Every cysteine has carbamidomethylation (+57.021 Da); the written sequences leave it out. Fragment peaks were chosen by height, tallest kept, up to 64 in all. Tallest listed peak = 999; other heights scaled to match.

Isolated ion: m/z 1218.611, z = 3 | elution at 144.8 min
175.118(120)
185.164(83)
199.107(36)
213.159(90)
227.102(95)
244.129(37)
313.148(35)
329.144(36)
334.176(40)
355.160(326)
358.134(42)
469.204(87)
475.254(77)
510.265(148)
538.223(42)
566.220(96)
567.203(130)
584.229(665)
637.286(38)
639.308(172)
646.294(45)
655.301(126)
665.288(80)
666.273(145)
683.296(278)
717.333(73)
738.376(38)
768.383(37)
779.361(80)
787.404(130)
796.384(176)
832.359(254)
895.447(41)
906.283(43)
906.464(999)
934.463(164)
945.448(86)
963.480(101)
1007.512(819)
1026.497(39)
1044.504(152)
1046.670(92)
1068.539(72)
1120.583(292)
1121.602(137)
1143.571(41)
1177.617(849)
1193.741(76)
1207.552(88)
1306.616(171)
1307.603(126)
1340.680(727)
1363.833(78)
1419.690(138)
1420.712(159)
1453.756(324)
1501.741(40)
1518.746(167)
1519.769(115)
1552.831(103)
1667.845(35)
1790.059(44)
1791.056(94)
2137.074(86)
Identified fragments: y1 at 175.118, a2 at 185.164, int TP at 199.107, b2 at 213.159, int PE at 227.102, int PAGS at 313.148, int NDV at 329.144, int LYG at 334.176, int PEQ at 355.160, int QND at 358.134, int PEQN at 469.204, b4 at 475.254, y4 at 510.265, int PEQND at 584.229, y5 at 639.308, int PAGSFW at 646.294, int PEQNDV at 683.296, y6 at 738.376, y8 at 906.464, b9 at 934.463, y9 at 1007.512, y19²⁺ at 1068.539, y11 at 1177.617, b12 at 1306.616, y12 at 1340.680, b13 at 1419.690, y13 at 1453.756, b14 at 1518.746, y14 at 1552.831, y15 at 1667.845
Call: VIFDPAGSFWADIVPEQNDVLYGITPAVETAYR (prob. 0.99)
Mods: none
Monoisotopic mass: 3652.8090 Da
Bond coverage: 17 of 32
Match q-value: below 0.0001
Source protein: Lipoprotein, putative (SPO0304, Q5LX94)
Location: 69-101

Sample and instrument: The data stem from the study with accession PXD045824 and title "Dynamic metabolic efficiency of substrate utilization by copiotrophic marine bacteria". The study covers Alteromonas macleodii and Ruegeria pomeroyi DSS-3. Experimental condition: strain: DSS-3; material: cells; medium: acetate. Enzyme: trypsin. What were the spectra measured on? Orbitrap Fusion.